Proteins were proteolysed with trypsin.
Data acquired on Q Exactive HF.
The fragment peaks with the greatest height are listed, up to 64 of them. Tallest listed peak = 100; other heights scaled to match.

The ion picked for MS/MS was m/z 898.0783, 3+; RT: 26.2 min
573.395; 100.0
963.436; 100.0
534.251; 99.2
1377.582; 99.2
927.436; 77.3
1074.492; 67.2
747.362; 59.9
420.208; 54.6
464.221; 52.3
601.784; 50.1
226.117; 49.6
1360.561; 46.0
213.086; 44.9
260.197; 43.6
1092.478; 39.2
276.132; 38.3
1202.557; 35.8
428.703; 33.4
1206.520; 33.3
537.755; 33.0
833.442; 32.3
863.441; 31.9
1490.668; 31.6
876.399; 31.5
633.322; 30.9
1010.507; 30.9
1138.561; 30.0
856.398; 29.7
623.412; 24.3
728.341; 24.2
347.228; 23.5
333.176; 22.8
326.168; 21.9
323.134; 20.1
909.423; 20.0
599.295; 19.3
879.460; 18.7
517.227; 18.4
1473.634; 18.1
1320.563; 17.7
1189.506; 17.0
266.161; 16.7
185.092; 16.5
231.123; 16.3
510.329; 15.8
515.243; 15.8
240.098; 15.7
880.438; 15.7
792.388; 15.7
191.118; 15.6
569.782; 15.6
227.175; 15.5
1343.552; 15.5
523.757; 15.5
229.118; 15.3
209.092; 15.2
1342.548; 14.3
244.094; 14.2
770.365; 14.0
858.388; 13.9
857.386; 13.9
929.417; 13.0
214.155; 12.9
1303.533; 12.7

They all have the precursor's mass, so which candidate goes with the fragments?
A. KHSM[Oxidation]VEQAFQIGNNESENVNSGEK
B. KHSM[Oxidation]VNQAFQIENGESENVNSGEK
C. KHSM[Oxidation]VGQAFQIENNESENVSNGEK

Candidate A, KHSM[Oxidation]VEQAFQIGNNESENVNSGEK.

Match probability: 0.99
Peak labels:
m/z 963.436: y9
m/z 534.251: y5
m/z 1377.582: y13
m/z 927.436: b8
m/z 1074.492: b9
m/z 747.362: y7
m/z 420.208: y4
m/z 464.221: b8++
m/z 601.784: b10++
m/z 1360.561: y13-NH3
m/z 1092.478: y10
m/z 276.132: int. FQ
m/z 1202.557: b10
m/z 428.703: b7++
m/z 1206.520: y11
m/z 537.755: b9++
m/z 863.441: b8-CH4SO
m/z 1490.668: y14
m/z 876.399: y8
m/z 633.322: y6
m/z 1010.507: b9-CH4SO
m/z 1138.561: b10-CH4SO
m/z 856.398: b7
m/z 728.341: b6
m/z 333.176: y3
m/z 909.423: b8-H2O
m/z 599.295: b5
m/z 517.227: y5-NH3
m/z 1473.634: y14-NH3
m/z 1320.563: y12
m/z 266.161: b2
m/z 229.118: int. VE
m/z 244.094: int. NE
m/z 858.388: y8-H2O
m/z 1303.533: y12-NH3